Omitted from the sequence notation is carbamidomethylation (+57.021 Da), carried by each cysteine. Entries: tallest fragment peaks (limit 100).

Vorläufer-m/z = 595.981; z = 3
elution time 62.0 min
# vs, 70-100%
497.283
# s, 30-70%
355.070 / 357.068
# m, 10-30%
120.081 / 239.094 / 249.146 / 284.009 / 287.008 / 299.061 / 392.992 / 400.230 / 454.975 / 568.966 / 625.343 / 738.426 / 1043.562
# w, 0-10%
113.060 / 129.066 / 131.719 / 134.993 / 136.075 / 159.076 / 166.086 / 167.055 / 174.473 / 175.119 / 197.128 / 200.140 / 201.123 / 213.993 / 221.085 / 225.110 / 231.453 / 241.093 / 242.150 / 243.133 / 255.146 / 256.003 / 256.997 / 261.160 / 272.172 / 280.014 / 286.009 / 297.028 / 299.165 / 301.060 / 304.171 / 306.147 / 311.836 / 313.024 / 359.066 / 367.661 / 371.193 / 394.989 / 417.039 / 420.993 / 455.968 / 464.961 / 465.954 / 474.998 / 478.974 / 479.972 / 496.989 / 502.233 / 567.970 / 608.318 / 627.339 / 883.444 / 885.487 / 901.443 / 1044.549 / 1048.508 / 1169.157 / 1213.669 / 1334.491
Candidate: GALEMAAVSAFLQPGAPR
Conf.: confident, 99%
Also possible: none
Modified residues: none | Calculated mass: 1784.9243 Da | Matched intensity: 43% | Bonds covered: 13 of 17 | Source protein: Trafficking protein particle complex subunit 8 (TRAPPC8, Q9Y2L5) | Protein positions: 461-478 | Organism: Homo sapiens | Neutral mass: 1784.921 Da
Peak labels: {"y1+": 175.119, "y2+": 272.172, "y4+": 400.230, "y5+": 497.283, "y5++": 249.146, "y6+": 625.343, "y7+": 738.426, "y8+": 885.487, "y10+": 1043.562, "y12+": 1213.669, "b2+": 129.066, "b3+": 242.150, "b4+": 371.193, "b5+": 502.233, "b10+": 901.443, "b11+": 1048.508, "y2-NH3+": 255.146, "y6-NH3+": 608.318, "SA internal": 159.076, "LE internal": 243.133, "FL internal": 261.160, "SAF internal": 306.147, "Imm-F": 120.081}

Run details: The sample originates from Homo sapiens. Fragmentation | HCD.